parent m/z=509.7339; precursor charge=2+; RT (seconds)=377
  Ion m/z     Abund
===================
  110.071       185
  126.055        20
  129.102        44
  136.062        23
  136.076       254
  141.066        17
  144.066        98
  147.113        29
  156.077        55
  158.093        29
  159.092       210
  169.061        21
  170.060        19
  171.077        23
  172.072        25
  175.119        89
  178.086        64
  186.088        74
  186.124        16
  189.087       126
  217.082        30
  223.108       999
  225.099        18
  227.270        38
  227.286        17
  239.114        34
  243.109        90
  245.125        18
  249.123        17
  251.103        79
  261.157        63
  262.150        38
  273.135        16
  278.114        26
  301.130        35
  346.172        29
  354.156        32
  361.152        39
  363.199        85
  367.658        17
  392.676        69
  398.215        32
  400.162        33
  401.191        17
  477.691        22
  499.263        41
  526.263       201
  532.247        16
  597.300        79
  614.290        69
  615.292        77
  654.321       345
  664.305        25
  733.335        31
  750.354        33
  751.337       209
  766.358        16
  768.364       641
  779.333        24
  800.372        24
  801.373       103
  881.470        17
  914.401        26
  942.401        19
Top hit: SYNGAYTSR
Assignment confidence: 0.99
Other possibilities: none close
Modified residues: none
Molecular formula: C43H63N13O16
Monoisotopic mass: 1017.4516 Da
Precursor error: +1.6 ppm
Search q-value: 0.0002
Measured neutral mass: 1017.453 Da
Residues the ladder does not order: S1-Y2
Fragment annotation:
mz,ion
136.076,Imm-Y
158.093,y1-NH3
171.077,int. TS-H2O
172.072,int. NG
175.119,y1
189.087,int. TS
223.108,a2
243.109,int. NGA
245.125,y2-NH3
251.103,b2
262.150,y2
278.114,int. YN
346.172,y3-NH3
363.199,y3
526.263,y4
597.300,y5
654.321,y6
750.354,y7-H2O
751.337,y7-NH3
768.364,y7
914.401,y8-NH3

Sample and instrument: Digestion of the proteins employed trypsin. The method of fragmentation was HCD.